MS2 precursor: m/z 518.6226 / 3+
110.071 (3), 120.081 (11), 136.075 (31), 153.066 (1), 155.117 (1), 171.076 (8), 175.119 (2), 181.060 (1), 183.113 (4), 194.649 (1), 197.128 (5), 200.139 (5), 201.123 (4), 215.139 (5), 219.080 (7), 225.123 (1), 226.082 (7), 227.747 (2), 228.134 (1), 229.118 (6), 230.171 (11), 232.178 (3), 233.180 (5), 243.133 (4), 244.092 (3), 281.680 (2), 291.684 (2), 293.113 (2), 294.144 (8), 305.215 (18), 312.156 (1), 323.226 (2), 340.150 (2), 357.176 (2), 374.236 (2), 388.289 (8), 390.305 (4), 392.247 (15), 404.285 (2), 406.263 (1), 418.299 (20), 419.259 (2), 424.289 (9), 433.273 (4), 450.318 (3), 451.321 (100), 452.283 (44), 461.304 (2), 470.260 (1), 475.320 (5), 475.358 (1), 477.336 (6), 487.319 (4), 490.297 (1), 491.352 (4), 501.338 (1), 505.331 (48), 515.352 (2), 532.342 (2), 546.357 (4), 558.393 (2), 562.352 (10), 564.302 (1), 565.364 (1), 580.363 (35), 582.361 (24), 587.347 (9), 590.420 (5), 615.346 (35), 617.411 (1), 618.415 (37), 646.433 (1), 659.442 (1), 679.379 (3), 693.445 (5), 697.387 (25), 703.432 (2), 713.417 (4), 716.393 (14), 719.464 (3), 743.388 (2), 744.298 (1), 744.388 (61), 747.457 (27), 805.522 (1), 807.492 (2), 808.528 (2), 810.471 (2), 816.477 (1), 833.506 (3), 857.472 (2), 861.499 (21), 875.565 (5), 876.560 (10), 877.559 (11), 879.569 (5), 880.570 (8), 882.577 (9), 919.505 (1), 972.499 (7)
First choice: [+304.2071]-FYEIDMK[+304.2071] - 0.99
Chemical formula: C60[13C]14H114N10[15N]4O19S | Theoretical neutral mass: 1552.8456 Da | Intensity explained: 48% | Bonds covered: 6 of 6 | Protein match: Citron Rho-interacting kinase (CIT, O14578) | Residues: 1751-1757 | Observed mass: 1552.846 Da | Stretches of unproven order: none
Fragment ions: 451.32 y1; 582.36 y2; 291.68 y2++; 697.39 y3; 810.47 y4; 470.26 y5++; 452.28 b1; 615.35 b2; 744.39 b3; 857.47 b4; 972.50 b5; 679.38 y3-H2O; 424.29 a1; 587.35 a2; 716.39 a3; 201.12 internal ID-CO; 215.14 internal EI-CO; 225.12 internal EI-H2O; 229.12 internal ID; 243.13 internal EI; 293.11 internal YE; 120.08 imm F; 136.08 imm Y; 305.22 tag ion

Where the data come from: Sample organism: Homo sapiens. Proteins were digested with trypsin. Fragmentation used: HCD.